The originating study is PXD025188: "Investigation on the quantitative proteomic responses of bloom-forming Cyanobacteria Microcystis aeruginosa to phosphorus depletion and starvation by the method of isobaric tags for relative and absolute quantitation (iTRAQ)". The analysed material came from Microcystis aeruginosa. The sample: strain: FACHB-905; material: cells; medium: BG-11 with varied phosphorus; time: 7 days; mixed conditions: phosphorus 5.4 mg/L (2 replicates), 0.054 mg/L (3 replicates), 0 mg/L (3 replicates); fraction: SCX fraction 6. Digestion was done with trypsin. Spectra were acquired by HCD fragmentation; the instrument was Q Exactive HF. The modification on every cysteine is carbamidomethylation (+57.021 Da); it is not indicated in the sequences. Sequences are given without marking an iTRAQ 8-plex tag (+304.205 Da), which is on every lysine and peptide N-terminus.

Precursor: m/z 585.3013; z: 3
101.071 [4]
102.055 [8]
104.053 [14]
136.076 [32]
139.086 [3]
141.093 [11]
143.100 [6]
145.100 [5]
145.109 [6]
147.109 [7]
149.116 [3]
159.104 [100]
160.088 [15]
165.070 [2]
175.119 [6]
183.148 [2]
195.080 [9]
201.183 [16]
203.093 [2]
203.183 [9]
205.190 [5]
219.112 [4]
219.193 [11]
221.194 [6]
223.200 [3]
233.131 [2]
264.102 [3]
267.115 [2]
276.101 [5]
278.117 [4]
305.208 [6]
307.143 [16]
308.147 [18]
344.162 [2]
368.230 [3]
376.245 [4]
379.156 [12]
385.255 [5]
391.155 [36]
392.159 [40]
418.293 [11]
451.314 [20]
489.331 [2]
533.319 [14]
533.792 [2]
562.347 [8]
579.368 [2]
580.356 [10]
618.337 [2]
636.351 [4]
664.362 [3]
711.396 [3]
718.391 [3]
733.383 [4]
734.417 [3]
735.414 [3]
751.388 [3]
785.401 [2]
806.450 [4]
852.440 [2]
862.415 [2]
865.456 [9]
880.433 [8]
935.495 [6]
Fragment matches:
mz,ion
102.055,immonium E
104.053,immonium M
136.076,immonium Y
305.208,whole tag
418.293,b1+
451.314,y1+
533.319,b2+
562.347,y2-H2O+
580.356,y2+
664.362,b3+
711.396,y3+
733.383,b4-H2O+
751.388,b4+
852.440,a5+
862.415,b5-H2O+
880.433,b5+
Top hit: IDMSEYMEK [0.99]
Mods: only the fixed ones
Monoisotopic mass: 1752.8888 Da
Mass error: -3.8 ppm
Share of listed intensity explained: 26%
Neutral mass: 1752.882 Da
Residues the ladder does not order: none